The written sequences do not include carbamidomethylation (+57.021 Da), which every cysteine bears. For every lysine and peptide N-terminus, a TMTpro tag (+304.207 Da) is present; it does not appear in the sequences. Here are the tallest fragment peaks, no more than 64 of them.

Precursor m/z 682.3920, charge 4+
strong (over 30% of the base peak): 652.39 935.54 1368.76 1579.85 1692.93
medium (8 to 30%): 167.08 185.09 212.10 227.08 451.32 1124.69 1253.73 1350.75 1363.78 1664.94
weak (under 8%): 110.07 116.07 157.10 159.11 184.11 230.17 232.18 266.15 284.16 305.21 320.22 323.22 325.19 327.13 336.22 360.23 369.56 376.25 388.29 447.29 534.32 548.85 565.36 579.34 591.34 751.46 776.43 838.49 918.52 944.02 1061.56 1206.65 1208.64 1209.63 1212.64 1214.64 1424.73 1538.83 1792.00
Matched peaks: internal-PS-CO (157.10) | internal-PS-H2O (167.08) | internal-PN-CO (184.11) | internal-PS (185.09) | internal-PN (212.10) | internal-VPS-H2O (266.15) | internal-VPS (284.16) | intact tag (305.21) | internal-PNL (325.19) | internal-DPN (327.13) | b1 (376.25) | b2 (447.29) | y1 (451.32) | b3 (534.32) | y2 (565.36) | b4 (591.34) | y3 (652.39) | y4 (751.46) | y5 (838.49) | y6-NH3 (918.52) | y6 (935.54) | b6 (1124.69) | b7 (1253.73) | b8-H2O (1350.75) | p²⁺ (1363.78) | b8 (1368.76) | b10 (1579.85) | a11 (1664.94) | b11 (1692.93) | b12 (1792.00)
Possible sequences:
1) AASGTKEDPNLVPSVSNK, 0.99
Modified residues: only the fixed ones; Mass error: -1.6 ppm; Matched intensity: 87%; Measured neutral mass: 2725.539 Da

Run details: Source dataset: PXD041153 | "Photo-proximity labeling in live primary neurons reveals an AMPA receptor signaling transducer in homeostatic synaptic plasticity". Sample: Rattus norvegicus. Photo-proximity labeling with antibody-conjugated flavin photocatalysts was used in live primary rat neurons to biotinylate and recover proteins near the GluA1 subunit of AMPA receptors. Enriched proteins were quantified by TMT multiplexed proteomics to find interactors, leading to a calcium sensor involved in homeostatic plasticity. Sample details: material: primary neurons. The protein sample was treated with trypsin for digestion. Instrument | Orbitrap Exploris 480. Fragments with a clear isotope pattern were recalculated as singly charged ions.